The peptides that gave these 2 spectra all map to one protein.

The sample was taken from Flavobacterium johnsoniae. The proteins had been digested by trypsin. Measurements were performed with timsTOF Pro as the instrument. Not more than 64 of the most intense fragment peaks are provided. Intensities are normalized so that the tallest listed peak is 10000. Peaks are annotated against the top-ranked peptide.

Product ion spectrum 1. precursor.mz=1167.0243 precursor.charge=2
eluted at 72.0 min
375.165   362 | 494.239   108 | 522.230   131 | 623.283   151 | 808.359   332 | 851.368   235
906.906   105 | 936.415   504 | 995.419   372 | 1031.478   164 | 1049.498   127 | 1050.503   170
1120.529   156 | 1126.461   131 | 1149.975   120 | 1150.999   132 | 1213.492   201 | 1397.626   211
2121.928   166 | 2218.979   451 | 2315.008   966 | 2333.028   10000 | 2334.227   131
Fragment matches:
mz,ion
2333.028,precursor+
936.415,b8+
2218.979,y20+
995.419,y9+
375.165,b3+
808.359,b7+
851.368,y7+
1213.492,y11+
2121.928,y19+
1120.529,b10+
623.283,b5+
522.230,b4+
1126.461,y10+
1049.498,b9+
494.239,a4+
Best hit: NPYFTNAQIASMGSGTNWMDK
Probability: 0.99

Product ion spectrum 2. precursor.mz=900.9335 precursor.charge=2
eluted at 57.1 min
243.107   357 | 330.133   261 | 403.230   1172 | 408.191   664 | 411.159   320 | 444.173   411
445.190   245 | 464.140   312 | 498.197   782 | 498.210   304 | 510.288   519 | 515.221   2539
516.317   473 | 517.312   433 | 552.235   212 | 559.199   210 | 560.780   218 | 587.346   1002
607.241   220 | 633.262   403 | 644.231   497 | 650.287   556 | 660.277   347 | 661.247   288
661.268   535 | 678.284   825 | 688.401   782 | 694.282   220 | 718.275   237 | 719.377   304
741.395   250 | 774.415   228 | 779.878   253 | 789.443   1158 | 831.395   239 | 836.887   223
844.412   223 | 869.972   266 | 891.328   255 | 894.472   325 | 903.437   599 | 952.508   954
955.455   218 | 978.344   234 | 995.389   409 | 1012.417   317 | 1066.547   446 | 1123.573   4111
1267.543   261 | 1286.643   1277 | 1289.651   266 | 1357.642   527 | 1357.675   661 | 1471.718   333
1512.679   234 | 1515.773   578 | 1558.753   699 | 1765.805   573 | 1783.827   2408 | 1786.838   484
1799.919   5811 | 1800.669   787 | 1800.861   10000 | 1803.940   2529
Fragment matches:
mz,ion
1800.861,precursor+
1123.573,y10+
515.221,b5+
1286.643,y11+
403.230,y3+
789.443,y7+
587.346,y5+
952.508,y8+
678.284,b6+
498.197,b5-NH3+
688.401,y6+
1558.753,y14+
1357.675,y12+
650.287,a6+
516.317,y4+
1066.547,y9+
995.389,b9-NH3+
243.107,b2+
660.277,b6-H2O+
1471.718,y13+
1012.417,b9+
661.247,b6-NH3+
1267.543,b12-H2O+
779.878,y14++
718.275,b7-NH3+
Best hit: NQSNAYGNYTTAILDR
Probability: 0.99

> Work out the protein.
TonB-linked outer membrane protein, SusC/RagA family (SAMN05444388_10926, A0A1M5RVJ0).

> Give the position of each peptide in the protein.
NPYFTNAQIASMGSGTNWMDK (284-304), NQSNAYGNYTTAILDR (913-928).

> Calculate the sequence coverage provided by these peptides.
37/1043 residues (4%).